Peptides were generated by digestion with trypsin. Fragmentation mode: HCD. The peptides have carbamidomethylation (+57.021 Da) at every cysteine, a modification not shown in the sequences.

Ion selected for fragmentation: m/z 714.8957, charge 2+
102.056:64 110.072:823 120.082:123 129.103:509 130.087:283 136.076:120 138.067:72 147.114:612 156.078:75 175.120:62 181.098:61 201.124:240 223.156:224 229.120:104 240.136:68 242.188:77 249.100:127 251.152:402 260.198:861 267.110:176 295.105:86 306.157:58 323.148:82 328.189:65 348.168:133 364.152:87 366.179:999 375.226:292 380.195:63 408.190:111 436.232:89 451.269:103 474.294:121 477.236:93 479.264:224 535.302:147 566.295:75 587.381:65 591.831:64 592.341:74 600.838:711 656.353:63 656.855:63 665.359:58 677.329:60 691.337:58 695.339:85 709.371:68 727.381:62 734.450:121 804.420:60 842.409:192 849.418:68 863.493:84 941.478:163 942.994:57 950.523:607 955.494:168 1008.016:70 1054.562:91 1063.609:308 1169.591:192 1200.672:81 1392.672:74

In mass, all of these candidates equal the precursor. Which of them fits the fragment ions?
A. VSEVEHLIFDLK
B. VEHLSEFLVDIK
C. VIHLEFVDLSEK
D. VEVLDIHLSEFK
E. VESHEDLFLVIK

VEHLSEFLVDIK, labeled B. Matched ions (b and y): 6 for A, 21 for B, 3 for C, 6 for D and 7 for E.

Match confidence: 99%
Ion assignments:
m/z 147.114: y(1) +K
m/z 260.198: y(2) +I
m/z 375.226: y(3) +D
m/z 474.294: y(4) +V
m/z 587.381: y(5) +L
m/z 734.450: y(6) +F
m/z 863.493: y(7) +E
m/z 950.523: y(8) +S
m/z 1063.609: y(9) +L
m/z 1200.672: y(10) +H
m/z 600.838: y(10)²⁺
m/z 665.359: y(11)²⁺ +E
m/z 229.120: b(2) +VE
m/z 366.179: b(3) +H
m/z 479.264: b(4) +L
m/z 566.295: b(5) +S
m/z 695.339: b(6) +E
m/z 842.409: b(7) +F
m/z 955.494: b(8) +L
m/z 1054.562: b(9) +V
m/z 1169.591: b(10) +D
m/z 129.103: y(1)-H2O
m/z 130.087: y(1)-NH3
m/z 242.188: y(2)-H2O
m/z 591.831: y(10)-H2O²⁺
m/z 656.353: y(11)-H2O²⁺
m/z 677.329: b(6)-H2O
m/z 201.124: a(2)
m/z 451.269: a(4)
m/z 223.156: HL-CO internal
m/z 249.100: EH-H2O internal
m/z 251.152: HL internal
m/z 267.110: EH internal
m/z 328.189: LVD internal
m/z 364.152: SEF internal
m/z 380.195: EHL internal
m/z 477.236: LSEF internal
m/z 102.056: imm(E)
m/z 110.072: imm(H)
m/z 120.082: imm(F)
m/z 656.855: y(11)-H2O²⁺ isotope